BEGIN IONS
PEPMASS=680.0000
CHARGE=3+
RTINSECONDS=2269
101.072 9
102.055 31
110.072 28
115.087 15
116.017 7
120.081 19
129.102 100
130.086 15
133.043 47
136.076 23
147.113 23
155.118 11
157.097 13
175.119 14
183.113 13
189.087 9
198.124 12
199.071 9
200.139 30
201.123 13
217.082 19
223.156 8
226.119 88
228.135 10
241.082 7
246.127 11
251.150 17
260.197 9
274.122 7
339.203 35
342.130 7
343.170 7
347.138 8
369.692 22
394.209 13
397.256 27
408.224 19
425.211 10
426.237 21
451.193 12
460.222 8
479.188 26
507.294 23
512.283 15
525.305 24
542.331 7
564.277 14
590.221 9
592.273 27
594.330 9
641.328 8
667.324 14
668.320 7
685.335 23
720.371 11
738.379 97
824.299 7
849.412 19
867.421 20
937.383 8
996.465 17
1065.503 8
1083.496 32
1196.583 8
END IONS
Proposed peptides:
* GVPQ[Deamidated]LSVC[Carbamidomethyl]LSEEPEDHIK [0.70]
* GVPQLSVC[Carbamidomethyl]LSEEPEDHIK isolated at M+1 [0.25]
Either deamidation, or the instrument picked a heavier isotope.
From protein: Sperm-associated antigen 6 (SPAG6, O75602); Position in protein: 336-353; Protein's organism: Homo sapiens; Precursor neutral mass: 2036.978 Da
Peak labels for the first candidate: 102.055: imm. E; 110.072: imm. H; 129.102: a2; 130.086: y1-NH3; 133.043: imm. C(cam); 147.113: y1; 157.097: b2; 260.197: y2; 342.130: internal PED; 347.138: internal SVC[Carbamidomethyl]; 369.692: y6++; 397.256: y3; 425.211: y7-H2O++; 460.222: internal LSVC[Carbamidomethyl]; 479.188: internal PEDH; 512.283: y4; 592.273: internal PEDHI; 641.328: y5; 720.371: y6-H2O; 738.379: y6; 849.412: y7-H2O; 867.421: y7; 996.465: y8; 1083.496: y9; 1196.583: y10

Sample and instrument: Organism: Homo sapiens. Proteins were cut into peptides with trypsin. Fragmentation type: HCD.